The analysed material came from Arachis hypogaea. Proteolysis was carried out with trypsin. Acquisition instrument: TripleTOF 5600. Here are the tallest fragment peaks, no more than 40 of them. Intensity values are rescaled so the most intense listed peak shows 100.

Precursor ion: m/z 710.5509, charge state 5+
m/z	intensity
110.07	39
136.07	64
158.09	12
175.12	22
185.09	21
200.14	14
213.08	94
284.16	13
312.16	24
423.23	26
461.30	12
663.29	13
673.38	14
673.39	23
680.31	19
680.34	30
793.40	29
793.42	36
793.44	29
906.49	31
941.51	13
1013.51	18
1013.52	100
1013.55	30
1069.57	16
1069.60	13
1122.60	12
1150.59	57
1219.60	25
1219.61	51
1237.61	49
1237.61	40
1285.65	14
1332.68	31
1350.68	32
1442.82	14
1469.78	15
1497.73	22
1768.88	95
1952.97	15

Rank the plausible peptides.
- [+304.2054]-RPDAGPDHSIFVGDLAPDVTDYLLQETFR - almost certain

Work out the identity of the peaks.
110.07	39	immonium H
136.07	64	immonium Y
158.09	12	y1-NH3+
175.12	22	y1+
185.09	21	PD-CO internal
200.14	14	?
213.08	94	PD internal
284.16	13	?
312.16	24	PDV internal
423.23	26	y3+
461.30	12	?
663.29	13	?
673.38	14	?
673.39	23	b3+
680.31	19	?
680.34	30	y5+
793.40	29	?
793.42	36	y6+
793.44	29	?
906.49	31	y7+
941.51	13	b15++
1013.51	18	?
1013.52	100	b7+
1013.55	30	?
1069.57	16	y8+
1069.60	13	?
1122.60	12	a8+
1150.59	57	b8+
1219.60	25	?
1219.61	51	b9-H2O+
1237.61	49	?
1237.61	40	b9+
1285.65	14	y10+
1332.68	31	b10-H2O+
1350.68	32	b10+
1442.82	14	?
1469.78	15	?
1497.73	22	?
1768.88	95	b14+
1952.97	15	y17+

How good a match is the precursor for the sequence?
The theoretical value, m/z 710.5651, yields a relative error of -20.0 ppm.

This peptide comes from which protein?
RRM domain-containing protein (Ahy_A03g016695, A0A445E492), residues 98 to 126 (shared; other genes: 1).

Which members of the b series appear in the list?
b3, b7, b8, b9, b10, b14 and b15.

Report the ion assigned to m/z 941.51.
It is b15++ at m/z 941.51: the first 15 residues (RPDAGPDHSIFVGDL), charge 2+.